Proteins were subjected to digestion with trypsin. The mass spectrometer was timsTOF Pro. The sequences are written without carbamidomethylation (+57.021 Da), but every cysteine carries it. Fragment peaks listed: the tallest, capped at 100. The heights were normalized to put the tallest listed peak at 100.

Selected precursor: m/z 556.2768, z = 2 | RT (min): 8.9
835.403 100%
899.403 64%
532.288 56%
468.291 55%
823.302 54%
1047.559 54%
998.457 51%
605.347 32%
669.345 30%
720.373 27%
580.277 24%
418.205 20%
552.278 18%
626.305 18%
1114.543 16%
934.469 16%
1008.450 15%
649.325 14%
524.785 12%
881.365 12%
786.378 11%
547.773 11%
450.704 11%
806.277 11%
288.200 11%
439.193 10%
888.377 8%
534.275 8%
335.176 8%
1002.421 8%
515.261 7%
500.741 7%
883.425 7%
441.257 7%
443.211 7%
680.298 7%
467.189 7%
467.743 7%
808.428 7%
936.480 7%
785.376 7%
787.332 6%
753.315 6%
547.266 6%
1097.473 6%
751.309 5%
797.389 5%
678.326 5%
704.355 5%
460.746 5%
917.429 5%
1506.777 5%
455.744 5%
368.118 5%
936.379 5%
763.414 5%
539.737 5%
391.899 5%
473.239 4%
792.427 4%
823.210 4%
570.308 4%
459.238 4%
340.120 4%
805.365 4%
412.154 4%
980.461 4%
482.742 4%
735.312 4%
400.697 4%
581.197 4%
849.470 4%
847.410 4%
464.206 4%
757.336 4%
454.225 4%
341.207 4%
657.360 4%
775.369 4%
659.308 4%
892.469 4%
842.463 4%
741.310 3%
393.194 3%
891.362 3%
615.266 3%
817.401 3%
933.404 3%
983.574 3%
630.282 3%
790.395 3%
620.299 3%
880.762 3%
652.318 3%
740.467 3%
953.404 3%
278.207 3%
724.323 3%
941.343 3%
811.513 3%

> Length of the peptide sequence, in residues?
Peptide length = 9 residues.

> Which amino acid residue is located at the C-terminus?
That is arginine (R).

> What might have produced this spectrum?
IVDDHPLM[Oxidation]R 0.95

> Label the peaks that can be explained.
y5²⁺ (335.176) | int DDH (368.118) | y3-NH3 (418.205) | b4 (443.211) | int VDDH (467.189) | y4-CH4SO (468.291) | y4-NH3 (515.261) | y4 (532.288) | precursor-H2O²⁺ (547.266) | precursor-NH3²⁺ (547.773) | a5 (552.278) | b5 (580.277) | y5-CH4SO (605.347) | y5-NH3 (652.318) | b6-H2O (659.308) | y5 (669.345) | y6-CH4SO (720.373) | b7 (790.395) | y7-CH4SO (835.403) | y7 (899.403) | y8-CH4SO (934.469) | y8-H2O (980.461) | y8 (998.457)

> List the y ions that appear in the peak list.
y4, y5, y7 and y8.

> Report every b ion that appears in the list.
b4, b5 and b7.